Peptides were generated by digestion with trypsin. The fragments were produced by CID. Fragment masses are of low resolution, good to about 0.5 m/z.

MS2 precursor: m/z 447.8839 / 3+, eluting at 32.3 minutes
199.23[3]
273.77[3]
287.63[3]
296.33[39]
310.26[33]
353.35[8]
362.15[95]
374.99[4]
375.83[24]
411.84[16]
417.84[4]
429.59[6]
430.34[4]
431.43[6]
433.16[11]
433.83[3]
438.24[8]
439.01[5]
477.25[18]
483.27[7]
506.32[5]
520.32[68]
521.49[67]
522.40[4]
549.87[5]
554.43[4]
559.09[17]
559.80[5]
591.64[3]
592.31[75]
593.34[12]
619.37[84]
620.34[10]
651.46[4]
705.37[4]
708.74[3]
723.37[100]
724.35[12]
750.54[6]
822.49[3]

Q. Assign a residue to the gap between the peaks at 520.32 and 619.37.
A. The spacing comes out at 99.05. That corresponds to valine (V), residue mass 99.07.

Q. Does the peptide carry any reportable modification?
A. Nope.

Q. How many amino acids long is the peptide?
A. Residue count: 11.

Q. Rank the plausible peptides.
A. {"DKYIVMDENSK": "99%"}

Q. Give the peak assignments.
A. 287.63: y_5-H2O(2+) | 310.26: b_5(2+) | 353.35: y_6-H2O(2+) | 362.15: y_6(2+) | 375.83: b_6(2+) | 411.84: y_7(2+) | 433.16: b_7(2+) | 477.25: y_4 | 520.32: b_4 | 549.87: y_9(2+) | 592.31: y_5 | 593.34: y_5+i | 619.37: b_5 | 620.34: b_5+i | 705.37: y_6-H2O | 723.37: y_6 | 724.35: y_6+i | 750.54: b_6 | 822.49: y_7

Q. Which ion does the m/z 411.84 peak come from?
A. That peak, m/z 411.84, is y_7(2+): the last 7 residues (VMDENSK), charge 2+.